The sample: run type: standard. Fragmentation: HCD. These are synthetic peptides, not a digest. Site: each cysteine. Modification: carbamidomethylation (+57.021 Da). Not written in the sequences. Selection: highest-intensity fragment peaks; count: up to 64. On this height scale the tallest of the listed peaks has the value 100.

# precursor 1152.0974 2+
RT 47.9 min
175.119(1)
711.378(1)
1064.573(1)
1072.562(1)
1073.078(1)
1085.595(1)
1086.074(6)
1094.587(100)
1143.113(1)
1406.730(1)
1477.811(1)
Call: DPRNITEAPLGAVLHQWTER
ID confidence: 0.60
Not ruled out: other, 0.40
Precursor neutral mass: 2302.180 Da
Peaks accounted for:
175.119: y1
1406.730: y12
1477.811: y13
1094.587: y19(2+)
1085.595: y19-H2O(2+)
1086.074: y19-NH3(2+)
1143.113: p-H2O(2+)
711.378: internal PRNITE